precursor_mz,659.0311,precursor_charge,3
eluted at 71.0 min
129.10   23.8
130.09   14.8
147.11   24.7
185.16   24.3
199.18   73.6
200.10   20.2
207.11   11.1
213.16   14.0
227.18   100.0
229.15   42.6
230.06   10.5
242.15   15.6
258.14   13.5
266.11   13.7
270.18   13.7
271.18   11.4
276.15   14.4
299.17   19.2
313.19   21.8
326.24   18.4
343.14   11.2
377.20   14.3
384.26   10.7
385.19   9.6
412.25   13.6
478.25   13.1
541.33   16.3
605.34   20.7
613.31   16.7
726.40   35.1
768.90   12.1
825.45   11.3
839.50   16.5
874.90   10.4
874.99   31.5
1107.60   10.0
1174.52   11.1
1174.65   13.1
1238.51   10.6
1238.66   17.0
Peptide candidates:
1) ILVLGAAVMMENKPM[+15.9949]TLK | 0.45
2) ILVLGAAVMM[+15.9949]ENKPMTLK | 0.10
3) ILVLGAAVM[+15.9949]MENKPMTLK | 0.05
Labelled peaks for the leading candidate:
| m/z | ion |
|---|---|
| 147.11 | y1+ |
| 605.34 | y5+ |
| 227.18 | b2+ |
| 326.24 | b3+ |
| 129.10 | y1-H2O+ |
| 130.09 | y1-NH3+ |
| 541.33 | y5-CH4SO+ |
| 199.18 | a2+ |
| 200.10 | GAA internal |
| 242.15 | LGA internal |
| 270.18 | VLG internal |
| 299.17 | GAAV internal |
| 313.19 | LGAA internal |

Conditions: The sample material stems from Homo sapiens. Sample details: clinical group: histologically normal; time: adult; material: adrenal gland; extract: SDS-PAGE gel protein fractionation; method: gel fractionation, LTQ Orbitrap Elite; fraction: 10. Fragmentation: HCD.